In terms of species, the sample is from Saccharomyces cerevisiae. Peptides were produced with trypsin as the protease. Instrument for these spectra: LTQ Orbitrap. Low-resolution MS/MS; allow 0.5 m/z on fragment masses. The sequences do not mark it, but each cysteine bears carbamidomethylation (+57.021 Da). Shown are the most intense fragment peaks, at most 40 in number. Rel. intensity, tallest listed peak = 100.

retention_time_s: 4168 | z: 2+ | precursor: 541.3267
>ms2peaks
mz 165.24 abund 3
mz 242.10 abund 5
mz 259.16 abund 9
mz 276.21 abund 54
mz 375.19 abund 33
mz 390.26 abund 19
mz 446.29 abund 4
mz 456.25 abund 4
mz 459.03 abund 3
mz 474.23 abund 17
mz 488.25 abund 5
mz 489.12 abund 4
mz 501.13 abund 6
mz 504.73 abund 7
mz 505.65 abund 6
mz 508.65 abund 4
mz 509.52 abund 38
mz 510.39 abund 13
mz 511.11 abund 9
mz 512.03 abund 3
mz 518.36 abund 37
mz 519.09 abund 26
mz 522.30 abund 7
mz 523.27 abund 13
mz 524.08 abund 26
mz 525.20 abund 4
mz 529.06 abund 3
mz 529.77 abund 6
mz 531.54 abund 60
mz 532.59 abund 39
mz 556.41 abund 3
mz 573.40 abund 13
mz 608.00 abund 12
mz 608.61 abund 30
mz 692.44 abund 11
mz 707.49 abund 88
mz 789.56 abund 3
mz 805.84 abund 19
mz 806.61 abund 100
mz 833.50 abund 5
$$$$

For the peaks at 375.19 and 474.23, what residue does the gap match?
The residue matching the gap of 99.04 is valine (V), residue mass 99.07.

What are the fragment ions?
509.52 = y4 | 608.61 = y5 | 707.49 = y6 | 806.61 = y7 | 276.21 = b2 | 375.19 = b3 | 474.23 = b4 | 573.40 = b5 | 789.56 = y7-17 | 259.16 = b2-17 | 456.25 = b4-18 | 556.41 = b5-17 | 446.29 = a4 | 510.39 = y4+i

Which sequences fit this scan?
FQVVVLNTR[Label:13C(6)]
Match probability: 0.99

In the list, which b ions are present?
b2, b3, b4 and b5.

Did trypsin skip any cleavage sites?
Missed cleavages: none.

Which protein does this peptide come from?
Medium-chain fatty acid ethyl ester synthase/esterase 2 (EHT1, P38295), residues 196 to 204.